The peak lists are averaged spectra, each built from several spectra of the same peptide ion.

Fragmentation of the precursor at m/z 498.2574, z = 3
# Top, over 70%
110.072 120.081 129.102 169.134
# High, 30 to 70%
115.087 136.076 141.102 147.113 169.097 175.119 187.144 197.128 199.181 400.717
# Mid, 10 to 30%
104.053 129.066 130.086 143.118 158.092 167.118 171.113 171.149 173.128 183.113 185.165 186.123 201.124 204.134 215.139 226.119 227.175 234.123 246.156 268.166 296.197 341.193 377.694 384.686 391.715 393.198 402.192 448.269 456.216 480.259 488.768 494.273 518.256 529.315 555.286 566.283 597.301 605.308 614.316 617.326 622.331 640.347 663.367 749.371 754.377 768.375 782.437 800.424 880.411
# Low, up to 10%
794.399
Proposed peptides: {"APV[+31.9898]VTIMGHVDHGK": "high"}
Elemental formula: C64H105N19O20S; Backbone bonds with an ion: 9 of 13
Peak assignments:
mz,ion
110.072,immonium H
129.102,y1-H2O
141.102,a2
169.097,b2
147.113,y1
130.086,y1-NH3
341.193,y3
749.371,y7
204.134,y2
597.301,y11++
104.053,immonium M
880.411,y8
555.286,y5
186.123,y2-H2O
456.216,y4

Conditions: The sample comes from Escherichia coli. Dissociation method: HCD.